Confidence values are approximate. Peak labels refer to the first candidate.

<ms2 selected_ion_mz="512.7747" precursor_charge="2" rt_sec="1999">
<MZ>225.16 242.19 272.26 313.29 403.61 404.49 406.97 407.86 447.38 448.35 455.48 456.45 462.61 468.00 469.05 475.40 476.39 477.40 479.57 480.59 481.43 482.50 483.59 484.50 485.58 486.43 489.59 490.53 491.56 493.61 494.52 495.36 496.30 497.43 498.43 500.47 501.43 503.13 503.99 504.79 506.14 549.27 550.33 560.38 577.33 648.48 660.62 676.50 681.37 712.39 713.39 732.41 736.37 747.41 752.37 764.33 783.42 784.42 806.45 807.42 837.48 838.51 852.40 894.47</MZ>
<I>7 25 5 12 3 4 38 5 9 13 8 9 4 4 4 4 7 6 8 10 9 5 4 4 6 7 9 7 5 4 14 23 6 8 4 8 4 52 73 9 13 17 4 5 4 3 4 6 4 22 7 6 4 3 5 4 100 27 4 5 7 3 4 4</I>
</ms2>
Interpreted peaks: 448.35 is y4+; 549.27 is y5+; 712.39 is y6+; 783.42 is y7+; 456.45 is y8++; 242.19 is b2+; 313.29 is b3+; 476.39 is b4+; 577.33 is b5+; 894.47 is y8-NH3+; 447.38 is y8-H2O++; 225.16 is b2-NH3+; 560.38 is b5-NH3+; 503.99 is p-H2O++; 550.33 is y5+ iso1; 713.39 is y6+ iso1; 784.42 is y7+ iso1
Sequence: LQAYTSVSR (99%)
Mods: none
Molecular formula: C44H73N13O15
Theoretical neutral mass: 1023.5349 Da
Mass error: -0.1 ppm
Explained intensity: 49%
Backbone bonds with an ion: 5 of 8

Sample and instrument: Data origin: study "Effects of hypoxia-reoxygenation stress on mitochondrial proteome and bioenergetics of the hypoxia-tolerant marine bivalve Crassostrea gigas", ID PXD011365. Derived from Magallana gigas. Proteolysis was carried out with trypsin. Acquired with CID fragmentation. The fragment scans are low resolution (about ±0.5 m/z).